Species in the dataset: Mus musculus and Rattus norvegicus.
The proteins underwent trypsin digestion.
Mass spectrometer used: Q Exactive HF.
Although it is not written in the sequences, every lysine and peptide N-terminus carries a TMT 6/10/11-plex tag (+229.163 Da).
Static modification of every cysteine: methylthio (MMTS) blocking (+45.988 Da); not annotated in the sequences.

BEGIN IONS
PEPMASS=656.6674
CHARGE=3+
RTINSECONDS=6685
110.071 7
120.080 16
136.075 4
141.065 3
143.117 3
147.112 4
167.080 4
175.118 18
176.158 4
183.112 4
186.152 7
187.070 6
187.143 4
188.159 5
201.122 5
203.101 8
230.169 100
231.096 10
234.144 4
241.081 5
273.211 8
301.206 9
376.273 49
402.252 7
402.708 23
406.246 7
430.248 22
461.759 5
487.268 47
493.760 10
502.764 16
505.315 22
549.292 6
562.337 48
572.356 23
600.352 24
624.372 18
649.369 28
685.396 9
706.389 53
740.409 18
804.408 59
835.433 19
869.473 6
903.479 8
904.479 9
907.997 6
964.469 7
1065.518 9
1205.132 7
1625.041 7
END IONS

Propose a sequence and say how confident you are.
- AEGLGM[Oxidation]VTEEGSGEK: almost certain

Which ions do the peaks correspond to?
y1 376.27, y2 505.32, y3 562.34, y4 649.37, y5 706.39, y6 835.43, y7 964.47, y8 1065.52, b1 301.21, b2 430.25, b3 487.27, b4 600.35, b6 804.41, b7 903.48, b6-CH4SO 740.41, a1 273.21, a2 402.25, a4 572.36, VT-H2O internal 183.11, EG internal 187.07, VT internal 201.12, TE-CO internal 203.10, TE internal 231.10, tag ion 230.17, b7 13C 904.48